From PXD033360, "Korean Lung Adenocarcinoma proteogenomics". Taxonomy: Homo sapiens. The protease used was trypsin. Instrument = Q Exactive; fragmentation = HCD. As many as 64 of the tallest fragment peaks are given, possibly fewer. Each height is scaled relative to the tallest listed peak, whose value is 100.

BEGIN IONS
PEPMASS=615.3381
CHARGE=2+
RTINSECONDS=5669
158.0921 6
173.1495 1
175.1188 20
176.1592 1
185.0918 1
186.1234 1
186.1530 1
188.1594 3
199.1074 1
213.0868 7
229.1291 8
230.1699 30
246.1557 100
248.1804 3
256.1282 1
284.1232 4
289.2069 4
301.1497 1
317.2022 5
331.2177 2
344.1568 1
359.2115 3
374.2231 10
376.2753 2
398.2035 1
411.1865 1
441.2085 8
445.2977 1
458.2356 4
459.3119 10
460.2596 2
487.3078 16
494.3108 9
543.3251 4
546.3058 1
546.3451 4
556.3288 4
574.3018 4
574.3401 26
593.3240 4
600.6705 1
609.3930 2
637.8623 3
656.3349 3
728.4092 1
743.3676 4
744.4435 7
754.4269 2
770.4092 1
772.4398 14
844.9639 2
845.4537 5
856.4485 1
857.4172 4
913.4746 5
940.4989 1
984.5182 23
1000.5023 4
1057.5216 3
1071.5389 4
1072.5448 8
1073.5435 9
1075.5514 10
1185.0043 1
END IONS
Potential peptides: {"(tmt)-SGLSPTPDAR": 0.99}
Modifications: a TMT 6/10/11-plex tag on the N-terminus; Molecular formula: C49[13C]4H89N14[15N]O18; Precursor mass error: +0.2 ppm; Intensity explained: 76%; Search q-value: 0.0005; Observed mass: 1228.662 Da
Ions assigned:
158.0921 y1-NH3
175.1188 y1
185.0918 int SP
199.1074 int PT
213.0868 int PD
229.1291 y2-NH3
230.1699 cleaved tag
246.1557 y2
284.1232 int PDA
289.2069 a1
317.2022 b1
344.1568 y3-NH3
374.2231 b2
411.1865 int PTPD
441.2085 y4-NH3
458.2356 y4
459.3119 a3
487.3078 b3
546.3451 a4
556.3288 b4-H2O
574.3401 b4
656.3349 y6
743.3676 y7
744.4435 a6
754.4269 b6-H2O
772.4398 b6
856.4485 y8
913.4746 y9
984.5182 b8